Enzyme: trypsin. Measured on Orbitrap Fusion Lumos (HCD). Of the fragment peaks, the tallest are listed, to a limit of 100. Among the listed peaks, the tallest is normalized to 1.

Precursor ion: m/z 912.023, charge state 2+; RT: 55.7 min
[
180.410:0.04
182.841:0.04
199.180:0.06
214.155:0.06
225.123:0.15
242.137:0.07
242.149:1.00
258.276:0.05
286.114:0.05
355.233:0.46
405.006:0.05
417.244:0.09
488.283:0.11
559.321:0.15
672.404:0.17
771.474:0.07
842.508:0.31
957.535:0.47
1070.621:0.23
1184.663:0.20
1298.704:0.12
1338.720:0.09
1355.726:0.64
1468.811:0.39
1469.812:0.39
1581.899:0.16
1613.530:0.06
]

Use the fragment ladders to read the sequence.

Charge 2+ and m/z 912.023 put the neutral mass of the precursor at 1822.031 Da.

Starting from water plus a proton (19.018), the y series reads from the C-terminus:
y? 417.244: +398.226 = residues left unassigned
y? 488.283: +71.039 = A
y? 559.321: +71.038 = A
y? 672.404: +113.083 = L/I
y? 771.474: +99.070 = V
y? 842.508: +71.034 = A
y? 957.535: +115.027 = D
y? 1070.621: +113.086 = L/I
y? 1184.663: +114.042 = N
y? 1298.704: +114.041 = N
y? 1355.726: +57.022 = G
y? 1468.811: +113.085 = L/I
y? 1581.899: +113.088 = L/I
The last y ion falls 241.14 short of MH+, which corresponds to a gap (could be L/I + Q, in either order)

From a start of one proton (1.007), the b ions read from the N-terminal end:
b2 242.149: +241.142 = a gap (could be L/I + Q, in either order)
b3 355.233: +113.084 = L/I

That gives [241.142]LLGNNLDAVLAA[398.226]; these steps do not settle the rest. Read L as L or I.

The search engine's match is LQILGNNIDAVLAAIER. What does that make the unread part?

241.142 = LQ (calculated 241.143)
398.226 = IER (calculated 398.228)
The whole peptide comes to 1822.031 Da, against 1822.031 measured.

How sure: very strong, 99%
Assignments: 214.155 = a2 | 225.123 = b2-NH3 | 242.149 = b2 | 286.114 = int. GNN | 355.233 = b3 | 417.244 = y3 | 488.283 = y4 | 559.321 = y5 | 672.404 = y6 | 771.474 = y7 | 842.508 = y8 | 957.535 = y9 | 1070.621 = y10 | 1184.663 = y11 | 1298.704 = y12 | 1355.726 = y13 | 1468.811 = y14 | 1469.812 = y14 isotope | 1581.899 = y15